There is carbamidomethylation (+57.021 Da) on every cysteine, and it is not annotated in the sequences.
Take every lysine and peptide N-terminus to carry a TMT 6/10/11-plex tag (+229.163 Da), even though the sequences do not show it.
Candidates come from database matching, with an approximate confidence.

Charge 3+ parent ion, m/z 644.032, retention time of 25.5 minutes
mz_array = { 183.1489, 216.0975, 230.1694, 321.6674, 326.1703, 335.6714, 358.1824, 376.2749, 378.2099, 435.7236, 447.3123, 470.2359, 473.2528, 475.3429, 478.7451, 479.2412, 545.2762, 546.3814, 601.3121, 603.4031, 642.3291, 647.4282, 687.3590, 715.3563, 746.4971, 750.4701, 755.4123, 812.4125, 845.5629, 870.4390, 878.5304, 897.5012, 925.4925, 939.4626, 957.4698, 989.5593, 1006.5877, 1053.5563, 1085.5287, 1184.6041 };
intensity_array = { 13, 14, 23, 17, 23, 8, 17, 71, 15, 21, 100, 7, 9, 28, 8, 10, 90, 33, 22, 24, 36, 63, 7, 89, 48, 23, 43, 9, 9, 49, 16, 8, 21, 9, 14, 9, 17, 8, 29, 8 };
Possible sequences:
  EADPLDSQVVTVAK (prob. 0.99)
Elemental formula: C79[13C]8H146N18[15N]2O28
Calculated mass: 1929.0825 Da
Share of listed intensity explained: 62%
Backbone bonds with an ion: 11 of 13
Measured neutral mass: 1929.074 Da
Fragment assignments: 216.0975 -> internal-SQ, 230.1694 -> intact tag, 326.1703 -> internal-DPL, 376.2749 -> y1, 447.3123 -> y2, 545.2762 -> b3, 546.3814 -> y3, 642.3291 -> b4, 647.4282 -> y4, 746.4971 -> y5, 755.4123 -> b5, 845.5629 -> y6, 870.4390 -> b6, 939.4626 -> b7-H2O, 957.4698 -> b7, 1085.5287 -> b8, 1184.6041 -> b9

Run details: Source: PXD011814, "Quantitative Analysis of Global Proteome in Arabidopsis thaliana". Sampled organism(s): Arabidopsis thaliana. The sample: material: seedling. The protease used was trypsin. Acquisition details: instrument Q Exactive, fragmentation HCD.